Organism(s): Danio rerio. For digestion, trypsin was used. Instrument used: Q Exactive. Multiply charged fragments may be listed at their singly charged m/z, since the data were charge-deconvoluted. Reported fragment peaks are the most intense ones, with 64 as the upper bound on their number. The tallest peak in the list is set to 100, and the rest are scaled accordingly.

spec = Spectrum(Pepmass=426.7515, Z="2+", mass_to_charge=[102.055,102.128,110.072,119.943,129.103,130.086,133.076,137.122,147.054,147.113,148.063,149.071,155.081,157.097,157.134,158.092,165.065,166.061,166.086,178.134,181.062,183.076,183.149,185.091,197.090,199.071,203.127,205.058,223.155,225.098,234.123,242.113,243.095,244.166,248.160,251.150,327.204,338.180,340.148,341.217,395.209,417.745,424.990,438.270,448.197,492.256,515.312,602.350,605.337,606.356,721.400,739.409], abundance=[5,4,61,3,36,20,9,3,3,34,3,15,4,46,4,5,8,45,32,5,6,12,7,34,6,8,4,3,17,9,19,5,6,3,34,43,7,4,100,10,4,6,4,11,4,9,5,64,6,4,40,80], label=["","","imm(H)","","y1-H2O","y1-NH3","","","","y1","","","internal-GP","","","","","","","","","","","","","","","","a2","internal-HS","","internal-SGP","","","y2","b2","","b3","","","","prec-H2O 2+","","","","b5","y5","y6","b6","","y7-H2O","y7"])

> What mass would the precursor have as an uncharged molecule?
It is 851.488 Da, since (m/z − 1.00728) × 2 gives that value.

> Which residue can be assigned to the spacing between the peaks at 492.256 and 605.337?
Delta = 113.081; match: leucine or isoleucine (L/I) (residue mass 113.084).

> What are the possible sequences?
#1 IHSGPITK - 99%

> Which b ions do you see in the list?
b2, b3, b5 and b6.